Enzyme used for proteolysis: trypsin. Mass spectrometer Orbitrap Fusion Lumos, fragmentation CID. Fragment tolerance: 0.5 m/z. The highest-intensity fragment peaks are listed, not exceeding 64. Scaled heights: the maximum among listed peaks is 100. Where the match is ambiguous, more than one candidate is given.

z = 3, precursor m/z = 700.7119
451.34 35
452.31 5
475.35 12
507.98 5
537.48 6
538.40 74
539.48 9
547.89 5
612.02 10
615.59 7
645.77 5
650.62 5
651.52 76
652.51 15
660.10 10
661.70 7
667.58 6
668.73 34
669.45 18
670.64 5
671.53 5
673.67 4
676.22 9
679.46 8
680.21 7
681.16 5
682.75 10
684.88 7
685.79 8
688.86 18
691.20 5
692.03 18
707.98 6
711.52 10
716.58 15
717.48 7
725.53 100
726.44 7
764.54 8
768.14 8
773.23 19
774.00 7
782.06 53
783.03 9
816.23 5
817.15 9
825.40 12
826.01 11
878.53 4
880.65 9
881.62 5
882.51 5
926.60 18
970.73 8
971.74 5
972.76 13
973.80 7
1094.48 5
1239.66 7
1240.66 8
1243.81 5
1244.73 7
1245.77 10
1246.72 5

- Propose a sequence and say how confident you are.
  LGHAETDEQLQNIISK(+304.21)
ID confidence: 0.99

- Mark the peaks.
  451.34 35 y(1)+
452.31 5 y(1)+ isotope
475.35 12 ?
507.98 5 ?
537.48 6 ?
538.40 74 y(2)+
539.48 9 y(2)+ isotope
547.89 5 b(10)++
612.02 10 b(11)++
615.59 7 ?
645.77 5 ?
650.62 5 ?
651.52 76 y(3)+
652.51 15 y(3)+ isotope
660.10 10 b(12)-H2O++
661.70 7 ?
667.58 6 ?
668.73 34 b(12)++
669.45 18 ?
670.64 5 ?
671.53 5 ?
673.67 4 ?
676.22 9 ?
679.46 8 ?
680.21 7 ?
681.16 5 ?
682.75 10 ?
684.88 7 ?
685.79 8 ?
688.86 18 y(9)++
691.20 5 ?
692.03 18 ?
707.98 6 ?
711.52 10 ?
716.58 15 b(13)-H2O++
717.48 7 ?
725.53 100 b(13)++
726.44 7 ?
764.54 8 y(4)+
768.14 8 ?
773.23 19 ?
774.00 7 ?
782.06 53 b(14)++
783.03 9 ?
816.23 5 ?
817.15 9 ?
825.40 12 b(15)++
826.01 11 ?
878.53 4 y(5)+
880.65 9 ?
881.62 5 ?
882.51 5 ?
926.60 18 ?
970.73 8 ?
971.74 5 ?
972.76 13 ?
973.80 7 ?
1094.48 5 b(10)+
1239.66 7 ?
1240.66 8 ?
1243.81 5 ?
1244.73 7 ?
1245.77 10 ?
1246.72 5 ?